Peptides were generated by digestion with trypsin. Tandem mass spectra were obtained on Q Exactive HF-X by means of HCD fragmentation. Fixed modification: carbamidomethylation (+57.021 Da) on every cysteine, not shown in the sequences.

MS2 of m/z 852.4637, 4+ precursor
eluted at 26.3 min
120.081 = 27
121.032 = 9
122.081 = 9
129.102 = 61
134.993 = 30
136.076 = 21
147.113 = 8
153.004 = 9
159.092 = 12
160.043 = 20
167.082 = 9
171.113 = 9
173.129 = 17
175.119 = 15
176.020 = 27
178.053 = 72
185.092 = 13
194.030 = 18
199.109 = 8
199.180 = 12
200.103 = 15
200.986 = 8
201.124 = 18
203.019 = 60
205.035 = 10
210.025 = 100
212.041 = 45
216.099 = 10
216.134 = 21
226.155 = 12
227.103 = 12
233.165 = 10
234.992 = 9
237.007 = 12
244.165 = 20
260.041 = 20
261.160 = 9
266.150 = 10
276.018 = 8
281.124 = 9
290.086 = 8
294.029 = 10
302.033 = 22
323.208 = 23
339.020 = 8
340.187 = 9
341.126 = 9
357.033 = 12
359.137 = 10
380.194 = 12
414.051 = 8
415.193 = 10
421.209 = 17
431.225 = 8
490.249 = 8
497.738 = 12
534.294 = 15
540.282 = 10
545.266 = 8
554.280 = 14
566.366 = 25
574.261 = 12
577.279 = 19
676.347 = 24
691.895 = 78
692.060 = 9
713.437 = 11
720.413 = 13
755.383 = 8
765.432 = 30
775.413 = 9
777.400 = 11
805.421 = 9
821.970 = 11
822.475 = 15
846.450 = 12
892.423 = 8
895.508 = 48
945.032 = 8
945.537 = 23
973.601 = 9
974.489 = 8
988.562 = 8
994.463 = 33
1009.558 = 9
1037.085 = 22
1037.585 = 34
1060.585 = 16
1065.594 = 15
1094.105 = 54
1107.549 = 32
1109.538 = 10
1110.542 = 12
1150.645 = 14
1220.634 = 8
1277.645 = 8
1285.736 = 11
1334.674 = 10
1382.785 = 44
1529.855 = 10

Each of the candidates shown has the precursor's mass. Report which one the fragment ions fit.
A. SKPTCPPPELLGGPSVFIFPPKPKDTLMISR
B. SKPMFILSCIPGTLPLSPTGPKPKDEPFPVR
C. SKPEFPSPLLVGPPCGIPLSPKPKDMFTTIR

Best fit: A
For the b and y ions, the match counts are 25 for A, 2 for B and 2 for C.

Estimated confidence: almost certain, 99%
Annotation:
175.119 y1 +R
720.413 y6
1060.585 y9 +PKD
1285.736 y11 +PK
1382.785 y12 +P
691.895 y12^2+
1529.855 y13 +F
765.432 y13^2+
821.970 y14^2+ +I
895.508 y15^2+ +F
945.032 y16^2+ +V
988.562 y17^2+ +S
1037.085 y18^2+ +P
1065.594 y19^2+ +G
1094.105 y20^2+ +G
1150.645 y21^2+ +L
216.134 b2 +SK
574.261 b5 +PTC
994.463 b9
497.738 b9^2+
1107.549 b10 +L
554.280 b10^2+
1220.634 b11 +L
1277.645 b12 +G
1334.674 b13 +G
199.109 b2-17
323.208 int(PPK)
340.187 int(PEL)
341.126 int(PTC-18)
359.137 int(PTC)
421.209 int(PPPE)
534.294 int(PPPEL)
120.081 immonium F
822.475 y14^2+ isotope
1037.585 y18^2+ isotope